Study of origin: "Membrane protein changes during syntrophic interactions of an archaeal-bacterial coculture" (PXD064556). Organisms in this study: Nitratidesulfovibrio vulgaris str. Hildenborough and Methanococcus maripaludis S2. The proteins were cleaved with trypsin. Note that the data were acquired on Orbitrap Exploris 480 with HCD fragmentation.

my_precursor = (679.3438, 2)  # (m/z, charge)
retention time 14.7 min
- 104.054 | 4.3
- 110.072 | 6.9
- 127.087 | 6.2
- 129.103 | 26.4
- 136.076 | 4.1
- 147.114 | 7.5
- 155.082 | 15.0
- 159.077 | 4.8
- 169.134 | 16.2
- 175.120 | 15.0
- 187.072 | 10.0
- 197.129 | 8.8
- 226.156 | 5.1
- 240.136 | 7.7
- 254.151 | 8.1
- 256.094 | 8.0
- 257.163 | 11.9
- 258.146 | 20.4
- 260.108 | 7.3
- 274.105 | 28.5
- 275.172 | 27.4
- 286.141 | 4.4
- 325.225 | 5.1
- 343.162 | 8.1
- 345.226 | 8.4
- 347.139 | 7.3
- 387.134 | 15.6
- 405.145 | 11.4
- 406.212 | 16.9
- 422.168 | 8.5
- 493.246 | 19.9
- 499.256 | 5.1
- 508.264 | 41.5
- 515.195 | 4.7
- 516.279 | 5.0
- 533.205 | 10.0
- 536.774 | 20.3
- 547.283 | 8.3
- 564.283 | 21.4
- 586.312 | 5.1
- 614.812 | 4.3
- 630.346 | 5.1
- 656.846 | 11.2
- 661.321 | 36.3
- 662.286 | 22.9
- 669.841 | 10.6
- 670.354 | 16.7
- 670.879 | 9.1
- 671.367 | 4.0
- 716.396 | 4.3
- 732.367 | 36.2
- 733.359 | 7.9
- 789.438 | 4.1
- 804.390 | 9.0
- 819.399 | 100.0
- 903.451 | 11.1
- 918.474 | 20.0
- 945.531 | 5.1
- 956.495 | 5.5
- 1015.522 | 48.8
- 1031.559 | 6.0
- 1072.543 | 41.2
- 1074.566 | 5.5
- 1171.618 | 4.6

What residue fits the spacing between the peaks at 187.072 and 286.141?
A gap of 99.069 fits valine (V), residue mass 99.068.

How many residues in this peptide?
It has 14 residues.

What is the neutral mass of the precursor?
By the relation M = (m/z − 1.00728) × 2, M is 1356.673 Da.

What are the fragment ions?
ion	m/z
y1 +R	175.120
y3 +AV	345.226
y5 +SD	547.283
y7 +AN	732.367
y8 +S	819.399
y9 +V	918.474
y10 +P	1015.522
y10(2+)	508.264
y11 +G	1072.543
y11(2+)	536.774
y12 +V	1171.618
y12(2+)	586.312
b2 +AD	187.072
b3 +V	286.141
b4 +G	343.162
y2-17	257.163
y10-18(2+)	499.256
a2	159.077
a3	258.146
internal GP-28	127.087
internal GP	155.082
internal PV-28	169.134
internal PV	197.129
internal VGP	254.151
internal SDA-18	256.094
internal SDA	274.105

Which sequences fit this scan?
ADVGPVSANSDAVR (99%)

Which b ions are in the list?
b2, b3 and b4.

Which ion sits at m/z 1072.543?
m/z 1072.543 corresponds to y11, i.e. the last 11 residues (GPVSANSDAVR), charge 1+.